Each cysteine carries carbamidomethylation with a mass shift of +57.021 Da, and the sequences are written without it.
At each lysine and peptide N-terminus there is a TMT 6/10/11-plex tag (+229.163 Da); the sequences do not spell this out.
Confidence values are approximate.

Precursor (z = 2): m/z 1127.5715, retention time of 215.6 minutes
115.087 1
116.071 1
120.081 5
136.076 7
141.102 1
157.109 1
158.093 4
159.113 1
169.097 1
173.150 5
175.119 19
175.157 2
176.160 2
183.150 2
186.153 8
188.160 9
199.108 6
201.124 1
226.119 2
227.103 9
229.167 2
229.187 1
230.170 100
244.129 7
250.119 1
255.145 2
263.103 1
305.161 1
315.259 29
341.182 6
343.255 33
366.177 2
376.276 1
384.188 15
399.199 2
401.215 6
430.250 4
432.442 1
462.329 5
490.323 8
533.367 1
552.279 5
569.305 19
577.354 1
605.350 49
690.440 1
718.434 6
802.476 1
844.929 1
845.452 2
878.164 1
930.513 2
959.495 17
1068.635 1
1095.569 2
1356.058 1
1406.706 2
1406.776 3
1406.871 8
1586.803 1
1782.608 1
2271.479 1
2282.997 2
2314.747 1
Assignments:
120.08,Imm-F
136.08,Imm-Y
141.10,int(PA-CO)
157.11,y1-H2O
158.09,y1-NH3
169.10,int(PA)
175.12,y1
199.11,int(PE-CO)
227.10,int(PE)
230.17,tag ion
263.10,int(FD)
315.26,a1
343.26,b1
384.19,y3-NH3
401.22,y3
462.33,a2
490.32,b2
552.28,y5-NH3
569.31,y5
577.35,a3
605.35,b3
690.44,a4
718.43,b4
845.45,y7
930.51,b6-CH4SO
959.50,y8
1095.57,parent-CH4SO 2+
First choice: IFDLM[Oxidation]ESVDNYIPAPER (99%)
Mass error: +4.2 ppm; Bonds covered: 9 of 16; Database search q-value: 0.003; Source protein: Elongation factor Tu, chloroplastic (tufA, Q4G342); Residues: 197-213; Species: Emiliania huxleyi

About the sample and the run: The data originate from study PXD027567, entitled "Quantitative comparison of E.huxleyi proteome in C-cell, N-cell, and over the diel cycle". The sample analysed here came from Emiliania huxleyi. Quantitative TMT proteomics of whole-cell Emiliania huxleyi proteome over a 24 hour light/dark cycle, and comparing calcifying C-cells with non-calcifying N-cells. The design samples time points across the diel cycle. Digestion: trypsin. The spectra come from Q Exactive HF, and fragmentation was by HCD.